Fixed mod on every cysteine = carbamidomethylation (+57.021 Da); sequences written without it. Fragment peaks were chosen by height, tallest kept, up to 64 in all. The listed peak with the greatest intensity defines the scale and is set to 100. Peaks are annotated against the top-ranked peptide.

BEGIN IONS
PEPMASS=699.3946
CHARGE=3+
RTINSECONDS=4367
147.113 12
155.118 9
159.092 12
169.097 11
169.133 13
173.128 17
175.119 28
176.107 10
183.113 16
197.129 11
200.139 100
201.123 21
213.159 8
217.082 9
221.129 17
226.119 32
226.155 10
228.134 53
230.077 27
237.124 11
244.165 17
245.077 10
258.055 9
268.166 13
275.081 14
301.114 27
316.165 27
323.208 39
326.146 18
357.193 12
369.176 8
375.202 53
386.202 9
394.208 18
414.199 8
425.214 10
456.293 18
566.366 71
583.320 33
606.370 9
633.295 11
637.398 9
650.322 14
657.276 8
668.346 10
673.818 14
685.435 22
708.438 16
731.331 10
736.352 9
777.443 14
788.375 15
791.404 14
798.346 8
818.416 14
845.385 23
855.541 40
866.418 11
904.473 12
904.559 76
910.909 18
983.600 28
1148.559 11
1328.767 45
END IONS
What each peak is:
| m/z | ion |
|---|---|
| 147.113 | y1 |
| 200.139 | a2 |
| 226.155 | y2-18 |
| 228.134 | b2 |
| 244.165 | y2 |
| 268.166 | int. PVA |
| 316.165 | int. FPA |
| 323.208 | int. PPK |
| 326.146 | int. PNN |
| 357.193 | b3-18 |
| 375.202 | b3 |
| 394.208 | int. PAPQ |
| 425.214 | int. PNNV |
| 566.366 | y5 |
| 637.398 | y6 |
| 650.322 | int. PQPNNV |
| 708.438 | y7 |
| 777.443 | y15^2 |
| 904.559 | y9 |
| 1328.767 | y13 |
Match: NLFPAPQPNNVPVAAPPKPK
Posterior probability: 99%
Mods: none | Molecular formula: C98H154N26O25 | Calculated mass: 2095.1578 Da | Error: +2.0 ppm | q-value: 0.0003 | Species: Dicentrarchus labrax | Residues the ladder does not order: N1-L2, P4-A5, P6-Q7, P8-V11, P12-V13, P16-K18

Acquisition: Material from Dicentrarchus labrax was analysed. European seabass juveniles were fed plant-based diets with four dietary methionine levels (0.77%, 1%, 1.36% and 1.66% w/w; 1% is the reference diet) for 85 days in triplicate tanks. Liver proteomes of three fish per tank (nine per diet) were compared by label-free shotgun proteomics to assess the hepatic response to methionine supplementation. Experimental condition: material: liver; time: 85 days of feeding. Protease: trypsin. Recorded on Q Exactive.